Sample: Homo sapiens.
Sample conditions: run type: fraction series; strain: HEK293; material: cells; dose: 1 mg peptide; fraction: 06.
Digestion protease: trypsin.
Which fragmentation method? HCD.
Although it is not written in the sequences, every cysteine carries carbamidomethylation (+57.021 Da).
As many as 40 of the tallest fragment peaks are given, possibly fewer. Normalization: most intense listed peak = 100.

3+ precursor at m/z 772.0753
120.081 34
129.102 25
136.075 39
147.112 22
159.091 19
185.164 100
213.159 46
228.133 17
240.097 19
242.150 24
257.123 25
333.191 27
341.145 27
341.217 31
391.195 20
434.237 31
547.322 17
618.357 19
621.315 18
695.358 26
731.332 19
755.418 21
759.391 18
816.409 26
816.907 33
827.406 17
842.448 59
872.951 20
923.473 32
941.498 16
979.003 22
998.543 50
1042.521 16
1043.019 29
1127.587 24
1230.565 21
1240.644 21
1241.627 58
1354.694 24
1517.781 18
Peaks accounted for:
147.112 → y1
333.191 → y2
434.237 → y3
547.322 → y4
618.357 → y5
755.418 → y6
842.448 → y7
998.543 → y9
1127.587 → y10
1241.627 → y11
621.315 → y11++
1354.694 → y12
1517.781 → y13
759.391 → y13++
816.409 → y14++
872.951 → y15++
923.473 → y16++
213.159 → b2
341.217 → b3
129.102 → y1-H2O
1042.521 → y18-H2O++
1043.019 → y18-NH3++
185.164 → a2
228.133 → int(LN)
242.150 → int(LQ)
257.123 → int(QQ)
391.195 → int(LNY)
136.075 → imm. Y
159.091 → imm. W
816.907 → y14++ iso1
Proposed peptide: VLQQTLNYINQ[Deamidated]GVSHALTWK [0.90] or VLQQTLNYIN[Deamidated]QGVSHALTWK [0.10]
The doubt is over which residue is modified.
Modified residues: deamidation on Q11 | Monoisotopic mass: 2313.2117 Da | Mass error: -3.3 ppm | Explained intensity: 80% | Source protein: Importin-7 (IPO7, O95373) | Protein's organism: Homo sapiens | Measured neutral mass: 2313.204 Da | Order not shown by the fragments: V1-L2, G12-V13